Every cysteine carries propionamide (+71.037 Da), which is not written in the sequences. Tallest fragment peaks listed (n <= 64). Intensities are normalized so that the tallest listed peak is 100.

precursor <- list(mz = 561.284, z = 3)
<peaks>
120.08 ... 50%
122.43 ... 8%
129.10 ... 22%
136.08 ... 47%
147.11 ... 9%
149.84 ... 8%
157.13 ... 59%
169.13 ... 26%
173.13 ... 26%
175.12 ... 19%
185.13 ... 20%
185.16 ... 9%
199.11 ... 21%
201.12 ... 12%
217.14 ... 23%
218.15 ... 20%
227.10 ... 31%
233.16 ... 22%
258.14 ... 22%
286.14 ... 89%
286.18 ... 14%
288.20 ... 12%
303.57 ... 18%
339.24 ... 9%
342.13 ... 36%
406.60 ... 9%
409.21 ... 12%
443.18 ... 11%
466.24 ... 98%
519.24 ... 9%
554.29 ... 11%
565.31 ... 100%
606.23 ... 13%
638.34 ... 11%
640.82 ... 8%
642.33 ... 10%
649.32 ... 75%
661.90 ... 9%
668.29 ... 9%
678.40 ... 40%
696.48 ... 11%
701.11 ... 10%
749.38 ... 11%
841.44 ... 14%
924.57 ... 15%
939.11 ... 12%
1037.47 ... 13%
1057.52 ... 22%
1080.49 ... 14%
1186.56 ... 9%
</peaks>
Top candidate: DGLLPEDTYIVGYAR
Match probability: 99%
Also possible: none found
Explained intensity: 49%
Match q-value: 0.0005
Marked peaks:
565.31,y5
466.24,y4
286.14,b3
136.08,Imm-Y
678.40,y6
342.13,internal PED
227.10,internal PE
1057.52,y9
258.14,a3
199.11,internal PE-CO
175.12,y1
841.44,y7
409.21,y3
443.18,internal PEDT
642.33,y11 2+
1186.56,y10

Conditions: Taxonomy: Bos taurus. Recorded for this sample: strain: German Holstein; material: kidney cortex and medulla; medium: total mixed ration, 15% crude protein. The enzyme used for digestion was trypsin. Tandem mass spectra were obtained on Q Exactive HF.